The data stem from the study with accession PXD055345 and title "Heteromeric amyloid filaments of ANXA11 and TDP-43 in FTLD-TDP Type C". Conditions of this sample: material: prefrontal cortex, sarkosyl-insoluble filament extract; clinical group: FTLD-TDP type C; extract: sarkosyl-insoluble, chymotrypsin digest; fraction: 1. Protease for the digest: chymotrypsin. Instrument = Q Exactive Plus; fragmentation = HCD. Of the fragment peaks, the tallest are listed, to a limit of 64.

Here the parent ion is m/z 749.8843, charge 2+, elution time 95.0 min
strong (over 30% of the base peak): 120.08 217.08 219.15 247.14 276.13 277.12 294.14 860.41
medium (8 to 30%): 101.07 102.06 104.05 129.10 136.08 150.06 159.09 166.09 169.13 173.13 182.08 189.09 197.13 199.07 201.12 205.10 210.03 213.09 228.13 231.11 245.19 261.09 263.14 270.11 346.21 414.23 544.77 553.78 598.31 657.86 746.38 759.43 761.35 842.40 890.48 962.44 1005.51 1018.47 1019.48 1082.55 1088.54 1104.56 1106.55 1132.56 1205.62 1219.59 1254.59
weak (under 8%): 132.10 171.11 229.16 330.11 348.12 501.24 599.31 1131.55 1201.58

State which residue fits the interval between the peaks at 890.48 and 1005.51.
Taking the difference yields 115.03, in agreement with aspartate (D), residue mass 115.03.

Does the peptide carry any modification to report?
Reportable modification: yes; deamidation on N5.

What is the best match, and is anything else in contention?
VFVKN(deam)GIMDTVQF
Chance of being right: 95%

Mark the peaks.
166.09 (y1); 294.14 (y2); 247.14 (b2); 346.21 (b3); 890.48 (b8); 1005.51 (b9); 1106.55 (b10); 553.78 (b10++); 1205.62 (b11); 276.13 (y2-H2O); 277.12 (y2-NH3); 1088.54 (b10-H2O); 544.77 (b10-H2O++); 219.15 (a2); 330.11 (int(MDT-H2O)); 348.12 (int(MDT)); 414.23 (int(KN(deam)GI)); 101.07 (imm(Q)); 104.05 (imm(M)); 120.08 (imm(F))

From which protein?
MICOS complex subunit MIC27 (APOOL, Q6UXV4), residues 84 to 96.